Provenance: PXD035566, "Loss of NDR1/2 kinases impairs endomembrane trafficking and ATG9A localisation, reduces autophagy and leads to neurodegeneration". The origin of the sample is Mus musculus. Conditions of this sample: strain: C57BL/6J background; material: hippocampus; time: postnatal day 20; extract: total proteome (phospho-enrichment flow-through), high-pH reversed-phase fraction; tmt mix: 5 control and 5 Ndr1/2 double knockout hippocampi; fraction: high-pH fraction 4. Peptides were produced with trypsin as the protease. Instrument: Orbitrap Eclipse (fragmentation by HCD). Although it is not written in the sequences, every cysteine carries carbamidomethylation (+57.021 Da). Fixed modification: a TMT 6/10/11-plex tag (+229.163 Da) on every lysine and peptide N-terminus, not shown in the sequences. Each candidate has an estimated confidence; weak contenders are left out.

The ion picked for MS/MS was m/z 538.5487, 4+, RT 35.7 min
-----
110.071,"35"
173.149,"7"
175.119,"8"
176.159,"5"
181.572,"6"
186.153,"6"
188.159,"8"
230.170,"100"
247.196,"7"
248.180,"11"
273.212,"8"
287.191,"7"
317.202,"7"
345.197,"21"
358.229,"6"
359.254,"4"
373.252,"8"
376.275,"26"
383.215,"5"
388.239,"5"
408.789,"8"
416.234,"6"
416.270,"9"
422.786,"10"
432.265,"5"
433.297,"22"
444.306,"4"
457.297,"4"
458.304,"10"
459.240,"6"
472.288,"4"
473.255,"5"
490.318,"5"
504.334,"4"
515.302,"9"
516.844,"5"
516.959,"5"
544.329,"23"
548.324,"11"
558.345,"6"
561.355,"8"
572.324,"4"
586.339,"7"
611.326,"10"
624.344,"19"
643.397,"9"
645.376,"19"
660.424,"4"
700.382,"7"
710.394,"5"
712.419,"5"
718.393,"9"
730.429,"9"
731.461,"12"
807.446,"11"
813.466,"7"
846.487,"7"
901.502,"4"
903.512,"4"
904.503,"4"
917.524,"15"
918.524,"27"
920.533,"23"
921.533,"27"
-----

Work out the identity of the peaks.
175.119 → y1
383.215 → y3
611.326 → y5
710.394 → y6
807.446 → y7
904.503 → y8
373.252 → b3^2+
422.786 → b4^2+
458.304 → b5^2+
624.344 → b8^2+
110.071 → H immonium
230.170 → cleaved tag

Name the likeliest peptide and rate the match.
KGTVACGDPPVVEHAR - 99%